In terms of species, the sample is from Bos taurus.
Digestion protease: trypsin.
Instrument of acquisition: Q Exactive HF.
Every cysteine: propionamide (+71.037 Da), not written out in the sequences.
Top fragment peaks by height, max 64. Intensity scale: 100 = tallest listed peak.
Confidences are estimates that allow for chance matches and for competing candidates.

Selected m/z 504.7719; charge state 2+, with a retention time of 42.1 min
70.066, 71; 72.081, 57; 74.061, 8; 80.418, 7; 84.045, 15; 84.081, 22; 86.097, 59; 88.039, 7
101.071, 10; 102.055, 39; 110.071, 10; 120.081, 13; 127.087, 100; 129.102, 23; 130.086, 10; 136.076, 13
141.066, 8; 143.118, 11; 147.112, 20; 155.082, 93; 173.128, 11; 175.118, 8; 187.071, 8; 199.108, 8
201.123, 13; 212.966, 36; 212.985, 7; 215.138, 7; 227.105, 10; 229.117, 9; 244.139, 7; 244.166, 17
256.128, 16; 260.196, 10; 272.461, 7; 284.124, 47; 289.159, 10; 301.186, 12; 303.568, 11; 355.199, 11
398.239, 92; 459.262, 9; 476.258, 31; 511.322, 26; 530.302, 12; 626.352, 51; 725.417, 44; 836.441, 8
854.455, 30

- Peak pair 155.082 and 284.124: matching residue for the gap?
  Delta = 129.042; match: glutamate (E) (residue mass 129.043).

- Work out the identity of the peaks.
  [(147.112, "y(1)"), (244.166, "y(2)"), (301.186, "y(3)"), (398.239, "y(4)"), (511.322, "y(5)"), (626.352, "y(6)"), (725.417, "y(7)"), (854.455, "y(8)"), (476.258, "y(9)++"), (155.082, "b(2)"), (284.124, "b(3)"), (129.102, "y(1)-H2O"), (130.086, "y(1)-NH3"), (836.441, "y(8)-H2O"), (127.087, "a(2)"), (256.128, "a(3)"), (201.123, "int EV-CO"), (229.117, "int EV"), (70.066, "immonium P"), (72.081, "immonium V"), (84.045, "immonium E-H2O"), (84.081, "immonium K-NH3"), (86.097, "immonium L/I"), (88.039, "immonium D"), (102.055, "immonium E")]

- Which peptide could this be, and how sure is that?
  GPEVDIPGPK (confidence 0.99)

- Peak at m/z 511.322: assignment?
  m/z 511.322 represents y(5), namely the last 5 residues (IPGPK), charge 1+.

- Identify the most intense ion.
  At m/z 127.087 the ion is a(2), which denotes the first 2 residues (GP), charge 1+, minus CO.

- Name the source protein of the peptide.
  AHNAK nucleoprotein (AHNAK, A0A3Q1NE82), residues 3127 to 3136.

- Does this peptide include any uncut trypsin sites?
  No.